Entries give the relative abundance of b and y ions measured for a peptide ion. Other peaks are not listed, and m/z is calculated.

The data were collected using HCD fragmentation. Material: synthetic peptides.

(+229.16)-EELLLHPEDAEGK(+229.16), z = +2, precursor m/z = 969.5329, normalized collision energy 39
359.213 = 0.160 [b1+]
376.276 = 0.090 [y1+]
433.297 = 0.340 [y2+]
487.753 = 0.010 [y7++]
488.255 = 0.540 [b2+]
556.283 = 0.030 [y8++]
562.340 = 0.090 [y3+]
601.339 = 0.780 [b3+]
633.377 = 0.360 [y4+]
653.348 = 0.020 [b9++]
714.424 = 1.000 [b4+]
748.404 = 0.130 [y5+]
827.508 = 0.640 [b5+]
877.446 = 0.080 [y6+]
964.567 = 0.190 [b6+]
974.499 = 0.850 [y7+]
1111.558 = 0.160 [y8+]
1224.642 = 0.060 [y9+]
1305.689 = 0.030 [b9+]
1337.726 = 0.030 [y10+]
1450.810 = 0.010 [y11+]
1505.769 = 0.010 [b11+]

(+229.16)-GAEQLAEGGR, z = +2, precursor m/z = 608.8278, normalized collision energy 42
175.119 = 0.420 [y1+]
232.140 = 0.050 [y2+]
287.192 = 0.190 [b1+]
289.162 = 0.750 [y3+]
358.229 = 0.220 [b2+]
418.204 = 0.080 [y4+]
487.271 = 0.500 [b3+]
489.242 = 0.140 [y5+]
602.326 = 0.120 [y6+]
615.330 = 1.000 [b4+]
728.414 = 0.430 [b5+]
730.384 = 0.200 [y7+]
799.451 = 0.270 [b6+]
859.427 = 0.070 [y8+]
928.494 = 0.130 [b7+]
930.464 = 0.070 [y9+]
985.515 = 0.040 [b8+]

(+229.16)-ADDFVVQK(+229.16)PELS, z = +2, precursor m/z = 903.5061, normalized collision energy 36
301.207 = 0.230 [b1+]
416.234 = 0.410 [b2+]
445.229 = 0.070 [y4+]
515.311 = 0.020 [y7++]
531.261 = 1.000 [b3+]
678.330 = 0.440 [b4+]
681.395 = 0.830 [b8++]
729.922 = 0.030 [b9++]
777.398 = 0.520 [b5+]
794.443 = 0.590 [b10++]
802.487 = 0.270 [y5+]
850.985 = 0.200 [b11++]
876.466 = 0.330 [b6+]
930.546 = 0.140 [y6+]
1004.525 = 0.230 [b7+]
1029.614 = 0.120 [y7+]
1128.683 = 0.060 [y8+]
1275.751 = 0.060 [y9+]
1361.783 = 0.020 [b8+]
1390.778 = 0.040 [y10+]
1505.805 = 0.020 [y11+]

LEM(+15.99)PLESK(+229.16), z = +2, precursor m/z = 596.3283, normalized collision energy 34
243.134 = 0.230 [b2+]
376.276 = 0.160 [y1+]
390.169 = 0.230 [b3+]
401.747 = 0.230 [y5++]
463.308 = 0.390 [y2+]
475.265 = 0.220 [y6++]
487.222 = 0.030 [b4+]
592.350 = 0.390 [y3+]
600.306 = 0.010 [b5+]
705.434 = 0.110 [y4+]
802.487 = 1.000 [y5+]
949.523 = 0.020 [y6+]

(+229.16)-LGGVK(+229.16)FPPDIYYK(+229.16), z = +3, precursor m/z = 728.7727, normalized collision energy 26
343.254 = 0.090 [b1+]
376.276 = 0.080 [y1+]
400.276 = 0.020 [b2+]
457.315 = 0.150 [b5++]
530.850 = 0.840 [b6++]
539.339 = 0.100 [y2+]
556.366 = 0.050 [b4+]
562.813 = 0.390 [y7++]
579.376 = 0.090 [b7++]
685.416 = 1.000 [b9++]
702.402 = 0.150 [y3+]
741.958 = 0.180 [b10++]
814.976 = 0.070 [y9++]
815.486 = 0.540 [y4+]
823.490 = 0.140 [b11++]
893.021 = 0.040 [y11++]
905.021 = 0.060 [b12++]
921.532 = 0.180 [y12++]
1027.566 = 0.150 [y6+]
1060.692 = 0.180 [b6+]
1124.619 = 0.350 [y7+]
1271.687 = 0.040 [y8+]